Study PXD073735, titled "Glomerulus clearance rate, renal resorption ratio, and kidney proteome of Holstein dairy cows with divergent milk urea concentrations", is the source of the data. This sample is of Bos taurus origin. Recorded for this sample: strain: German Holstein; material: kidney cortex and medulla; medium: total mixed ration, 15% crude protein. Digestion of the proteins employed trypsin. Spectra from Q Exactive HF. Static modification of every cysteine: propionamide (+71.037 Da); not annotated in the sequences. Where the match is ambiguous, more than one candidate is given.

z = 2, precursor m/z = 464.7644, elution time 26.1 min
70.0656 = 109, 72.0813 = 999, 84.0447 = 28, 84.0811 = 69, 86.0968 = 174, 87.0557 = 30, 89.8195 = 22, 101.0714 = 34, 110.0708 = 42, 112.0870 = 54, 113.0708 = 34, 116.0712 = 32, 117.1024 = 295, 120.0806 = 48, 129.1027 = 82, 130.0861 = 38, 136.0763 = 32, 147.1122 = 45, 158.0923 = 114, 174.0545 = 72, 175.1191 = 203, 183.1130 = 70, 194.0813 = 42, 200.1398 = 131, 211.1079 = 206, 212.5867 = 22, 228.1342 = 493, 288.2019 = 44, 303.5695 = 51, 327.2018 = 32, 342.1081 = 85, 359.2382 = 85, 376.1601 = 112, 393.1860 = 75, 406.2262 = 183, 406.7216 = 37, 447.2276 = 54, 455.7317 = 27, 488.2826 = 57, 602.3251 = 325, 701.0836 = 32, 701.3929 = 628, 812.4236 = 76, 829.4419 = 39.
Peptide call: VQVNEALR
Confidence in the match: 0.99
Monoisotopic mass: 927.5138 Da
Bonds covered: 6 of 7
Source protein: Family with sequence similarity 151 member B (FAM151B, A0A3Q1N8K4)
Order not fixed by the main ion series: V1-Q2
Ions assigned: 175.1191 y1+; 288.2019 y2+; 359.2382 y3+; 488.2826 y4+; 602.3251 y5+; 701.3929 y6+; 228.1342 b2+; 327.2018 b3+; 158.0923 y1-NH3+; 812.4236 y7-NH3+; 406.2262 y7-H2O++; 211.1079 b2-NH3+; 200.1398 a2+; 72.0813 imm(V); 84.0447 imm(E-H2O); 86.0968 imm(L/I); 87.0557 imm(N); 101.0714 imm(Q); 112.0870 imm(R-NH3)